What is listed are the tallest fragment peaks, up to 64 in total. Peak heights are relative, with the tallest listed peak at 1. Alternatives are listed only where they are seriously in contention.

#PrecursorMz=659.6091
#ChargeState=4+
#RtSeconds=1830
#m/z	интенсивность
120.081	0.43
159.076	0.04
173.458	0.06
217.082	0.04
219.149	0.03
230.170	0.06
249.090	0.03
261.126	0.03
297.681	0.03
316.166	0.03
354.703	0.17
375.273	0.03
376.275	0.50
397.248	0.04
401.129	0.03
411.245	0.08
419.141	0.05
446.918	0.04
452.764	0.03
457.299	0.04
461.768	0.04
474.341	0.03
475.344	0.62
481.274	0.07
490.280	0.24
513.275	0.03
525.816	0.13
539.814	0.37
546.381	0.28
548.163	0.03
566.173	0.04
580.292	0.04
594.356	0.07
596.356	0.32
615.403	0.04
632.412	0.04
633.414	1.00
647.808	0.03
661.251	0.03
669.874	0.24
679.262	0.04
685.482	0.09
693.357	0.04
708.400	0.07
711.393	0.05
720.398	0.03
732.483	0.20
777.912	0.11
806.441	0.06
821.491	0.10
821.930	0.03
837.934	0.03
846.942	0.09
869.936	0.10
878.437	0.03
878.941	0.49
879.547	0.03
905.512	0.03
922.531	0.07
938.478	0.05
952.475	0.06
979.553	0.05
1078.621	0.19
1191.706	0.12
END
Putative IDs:
1) (tmt)-NLHNITGVLM(ox)TDSDFVSAVK(tmt): 99%
Theoretical neutral mass: 2634.4093 Da
Source protein: A-kinase anchor protein 4 (AKAP4, Q5JQC9)
Position in protein: 389-408
Taxon: Homo sapiens
Residues the ladder does not order: N1-L2, S13-D14
Explained peaks: 120.081 immonium F, 159.076 int(TG), 217.082 int(TD), 230.170 cleaved tag, 249.090 int(M(ox)T), 261.126 int(LM(ox)), 297.681 b3(2+), 354.703 b4(2+), 376.275 y1, 411.245 b5(2+), 419.141 int(TDSD), 452.764 b6-18(2+), 457.299 b2, 461.768 b6(2+), 475.344 y2, 481.274 b7-18(2+), 490.280 b7(2+), 539.814 b8(2+), 546.381 y3, 594.356 b3, 596.356 b9(2+), 615.403 y4-18, 633.414 y4, 669.874 b10(2+), 708.400 b4, 711.393 b11-18(2+), 720.398 b11(2+), 732.483 y5, 777.912 b12(2+), 821.491 b5, 869.936 b14-18(2+), 878.941 b14(2+), 879.547 y6, 905.512 b6-17, 922.531 b6, 952.475 b15(2+), 979.553 b7, 1078.621 b8, 1191.706 b9

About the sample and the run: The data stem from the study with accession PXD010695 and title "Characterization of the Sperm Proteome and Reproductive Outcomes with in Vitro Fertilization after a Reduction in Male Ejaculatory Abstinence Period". The biological material was derived from Homo sapiens. Enzyme used for proteolysis: trypsin. Fragmentation was carried out by HCD, with Orbitrap Fusion as the instrument.